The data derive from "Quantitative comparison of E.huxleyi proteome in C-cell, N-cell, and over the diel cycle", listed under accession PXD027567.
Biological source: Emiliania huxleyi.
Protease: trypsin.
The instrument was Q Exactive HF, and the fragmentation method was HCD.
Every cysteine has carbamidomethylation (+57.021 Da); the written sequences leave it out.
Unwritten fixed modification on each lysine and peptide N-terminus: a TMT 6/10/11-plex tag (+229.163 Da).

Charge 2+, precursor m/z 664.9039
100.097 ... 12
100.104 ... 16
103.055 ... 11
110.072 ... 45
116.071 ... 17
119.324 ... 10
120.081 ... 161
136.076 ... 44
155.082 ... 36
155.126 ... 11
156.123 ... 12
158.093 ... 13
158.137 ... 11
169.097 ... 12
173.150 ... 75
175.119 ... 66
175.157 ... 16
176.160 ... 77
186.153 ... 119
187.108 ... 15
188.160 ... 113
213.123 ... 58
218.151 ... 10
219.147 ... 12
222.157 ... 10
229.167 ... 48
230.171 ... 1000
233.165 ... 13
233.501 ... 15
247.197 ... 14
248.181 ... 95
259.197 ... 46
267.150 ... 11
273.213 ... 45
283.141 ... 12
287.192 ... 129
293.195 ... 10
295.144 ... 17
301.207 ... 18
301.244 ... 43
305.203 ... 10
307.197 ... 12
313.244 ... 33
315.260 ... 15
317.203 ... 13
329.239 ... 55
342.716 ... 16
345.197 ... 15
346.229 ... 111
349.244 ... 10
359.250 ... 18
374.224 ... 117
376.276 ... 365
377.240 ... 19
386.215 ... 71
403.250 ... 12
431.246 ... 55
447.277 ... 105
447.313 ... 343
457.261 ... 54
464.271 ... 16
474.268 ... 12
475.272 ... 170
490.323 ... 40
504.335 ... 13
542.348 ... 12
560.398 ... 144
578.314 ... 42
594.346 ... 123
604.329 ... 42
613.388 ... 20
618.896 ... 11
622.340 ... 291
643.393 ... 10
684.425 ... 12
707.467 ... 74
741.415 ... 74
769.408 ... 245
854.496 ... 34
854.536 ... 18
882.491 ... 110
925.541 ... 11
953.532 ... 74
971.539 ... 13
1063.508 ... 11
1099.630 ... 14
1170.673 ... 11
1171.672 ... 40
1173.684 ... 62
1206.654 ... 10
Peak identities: [(376.276, "y1 +K"), (447.313, "y2 +A"), (560.398, "y3 +I"), (707.467, "y4 +F"), (854.536, "y5 +F"), (287.192, "b1 +G"), (374.224, "b2 +S"), (475.272, "b3 +T"), (622.340, "b4 +F"), (769.408, "b5 +F"), (882.491, "b6 +I"), (953.532, "b7 +A"), (359.250, "y1-NH3"), (457.261, "b3-H2O"), (604.329, "b4-H2O"), (259.197, "a1"), (346.229, "a2"), (447.277, "a3"), (594.346, "a4"), (741.415, "a5"), (854.496, "a6"), (925.541, "a7"), (267.150, "internal FF-CO"), (295.144, "internal FF"), (120.081, "imm. F"), (230.171, "intact tag")]
What it could be: {"GSTFFIAK": "high, 99%"}
PTMs: only the fixed ones
Calculated mass: 1327.7906 Da
Precursor error: +2.0 ppm
Explained intensity: 68%
Backbone bonds with an ion: 7 of 7
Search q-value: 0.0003
Protein match: Isocitrate dehydrogenase, NADP-dependent (IDH1, R1CPY1)
Taxon: Emiliania huxleyi
Measured neutral mass: 1327.793 Da